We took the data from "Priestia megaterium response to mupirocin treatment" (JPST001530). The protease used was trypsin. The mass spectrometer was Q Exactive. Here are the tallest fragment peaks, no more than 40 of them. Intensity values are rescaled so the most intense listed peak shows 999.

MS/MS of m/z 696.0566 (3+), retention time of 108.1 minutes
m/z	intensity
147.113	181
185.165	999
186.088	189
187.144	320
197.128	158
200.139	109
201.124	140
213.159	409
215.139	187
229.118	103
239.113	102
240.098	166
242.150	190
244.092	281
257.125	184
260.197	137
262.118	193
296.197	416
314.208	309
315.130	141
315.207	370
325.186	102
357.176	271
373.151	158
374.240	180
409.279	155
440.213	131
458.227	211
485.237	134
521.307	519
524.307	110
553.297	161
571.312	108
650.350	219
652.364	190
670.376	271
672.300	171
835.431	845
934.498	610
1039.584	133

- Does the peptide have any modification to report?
  None.

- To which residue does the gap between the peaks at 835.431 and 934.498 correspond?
  The interval measures 99.067 and matches valine (V), residue mass 99.068.

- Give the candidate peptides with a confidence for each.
  VITIQDIQQIVGQEFNIK, probability 0.99

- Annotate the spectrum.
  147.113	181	y1
185.165	999	a2
186.088	189	int. GQ
187.144	320	int. IT-CO
197.128	158	int. IT-H2O
200.139	109	?
201.124	140	int. DI-CO
213.159	409	b2
215.139	187	int. IT
229.118	103	int. DI
239.113	102	?
240.098	166	?
242.150	190	int. IQ
244.092	281	int. QD
257.125	184	int. QQ
260.197	137	y2
262.118	193	int. FN
296.197	416	b3-H2O
314.208	309	b3
315.130	141	int. GQE
315.207	370	?
325.186	102	?
357.176	271	int. IQD
373.151	158	?
374.240	180	y3
409.279	155	b4-H2O
440.213	131	?
458.227	211	int. TIQD
485.237	134	int. QDIQ
521.307	519	y4
524.307	110	?
553.297	161	?
571.312	108	?
650.350	219	y5
652.364	190	?
670.376	271	b6
672.300	171	?
835.431	845	y7
934.498	610	y8
1039.584	133	b9

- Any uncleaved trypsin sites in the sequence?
  None.

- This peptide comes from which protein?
  Chromosomal replication initiator protein DnaA (dnaA, A0A0B6AP05), residues 353 to 370.

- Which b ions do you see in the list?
  b2, b3, b6 and b9.